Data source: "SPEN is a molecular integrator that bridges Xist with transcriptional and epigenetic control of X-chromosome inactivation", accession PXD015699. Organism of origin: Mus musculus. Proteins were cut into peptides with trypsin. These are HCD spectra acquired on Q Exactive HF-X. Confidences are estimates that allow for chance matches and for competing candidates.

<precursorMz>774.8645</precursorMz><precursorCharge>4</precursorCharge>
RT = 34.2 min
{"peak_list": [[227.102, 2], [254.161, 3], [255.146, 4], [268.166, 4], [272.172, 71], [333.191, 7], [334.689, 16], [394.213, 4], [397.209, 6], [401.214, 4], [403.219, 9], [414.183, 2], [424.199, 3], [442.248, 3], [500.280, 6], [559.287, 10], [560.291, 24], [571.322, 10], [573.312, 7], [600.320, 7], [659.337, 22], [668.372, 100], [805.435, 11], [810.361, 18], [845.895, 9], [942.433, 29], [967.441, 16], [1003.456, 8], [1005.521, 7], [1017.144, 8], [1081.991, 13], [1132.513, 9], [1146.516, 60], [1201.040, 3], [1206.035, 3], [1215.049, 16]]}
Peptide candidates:
* ERRPGGAGGPPIGDEDEGGEASAEHPAVEPR	fairly confident, 90%
Chemical formula: C127H198N42O49
Error: -0.1 ppm
Matched intensity: 85%
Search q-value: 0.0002
Protein's organism: Mus musculus
Order not fixed by the main ion series: E1-R3, P4-I12, G13-D14, E15-E17, G18-E20, A21-S22, P30-R31
Fragment matches:
227.102,int EP
254.161,y2-H2O
255.146,y2-NH3
268.166,int PIG
272.172,y2
334.689,y6++
394.213,y7-H2O++
397.209,int PAVE
401.214,y3
403.219,y7++
442.248,b3
500.280,y4
571.322,y5
573.312,b12++
659.337,b14++
668.372,y6
805.435,y7
810.361,b25+++
845.895,b17++
942.433,b29+++
967.441,b20++
1005.521,y9
1081.991,b23++
1146.516,b24++
1206.035,b25-H2O++
1215.049,b25++